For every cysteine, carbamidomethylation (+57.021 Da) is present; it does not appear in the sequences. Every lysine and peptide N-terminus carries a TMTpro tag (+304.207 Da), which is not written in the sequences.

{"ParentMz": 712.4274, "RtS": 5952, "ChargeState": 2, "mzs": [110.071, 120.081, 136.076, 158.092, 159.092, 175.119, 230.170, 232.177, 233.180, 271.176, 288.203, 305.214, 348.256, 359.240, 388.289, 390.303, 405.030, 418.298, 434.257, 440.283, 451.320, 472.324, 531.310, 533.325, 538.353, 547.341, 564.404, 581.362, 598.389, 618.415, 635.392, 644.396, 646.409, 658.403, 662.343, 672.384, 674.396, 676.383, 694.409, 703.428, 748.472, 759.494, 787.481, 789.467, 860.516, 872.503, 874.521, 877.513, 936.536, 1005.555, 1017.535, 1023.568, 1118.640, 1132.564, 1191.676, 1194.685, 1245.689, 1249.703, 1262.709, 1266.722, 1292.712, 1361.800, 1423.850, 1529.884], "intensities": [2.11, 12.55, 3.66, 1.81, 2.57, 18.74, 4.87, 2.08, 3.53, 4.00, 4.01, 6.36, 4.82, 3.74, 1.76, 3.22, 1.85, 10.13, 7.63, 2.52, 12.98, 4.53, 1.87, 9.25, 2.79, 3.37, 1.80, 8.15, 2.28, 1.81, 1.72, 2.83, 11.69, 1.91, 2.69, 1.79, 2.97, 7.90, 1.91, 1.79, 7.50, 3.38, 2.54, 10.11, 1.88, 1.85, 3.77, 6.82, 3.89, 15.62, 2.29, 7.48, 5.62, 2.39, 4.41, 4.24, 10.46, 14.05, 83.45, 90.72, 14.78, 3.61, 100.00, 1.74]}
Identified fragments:
175.119 y1
288.203 y2
635.392 y5
748.472 y6
877.513 y7
418.298 b1
547.341 b2
676.383 b3
789.467 b4
936.536 b5
1023.568 b6
158.092 y1-17
271.176 y2-17
1005.555 b6-18
1118.640 b7-18
390.303 a1
703.428 prec-18^2+
1423.850 prec
120.081 Imm-F
305.214 whole tag
Putative peptide: IEELFSIIR (0.99)
PTMs: only the fixed ones; Calculated monoisotopic mass: 1422.8407 Da; Precursor mass error: -0.3 ppm; Matched intensity: 39%; Cleavages seen: 8 of 8; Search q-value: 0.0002; Protein match: Anaphase-promoting complex subunit 2 (Anapc2, F7EWF8); Protein's organism: Rattus norvegicus; Stretches of unproven order: none

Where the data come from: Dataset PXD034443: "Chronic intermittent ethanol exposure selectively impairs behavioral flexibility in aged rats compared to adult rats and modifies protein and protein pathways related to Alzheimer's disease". Origin (species): Rattus norvegicus. Recorded for this sample: material: hippocampus; time: aged (70 weeks old at start); tmt mix: ethanol gavage and water gavage rats; fraction: 16. Protein digestion was performed with trypsin. Acquisition was done on Q Exactive HF.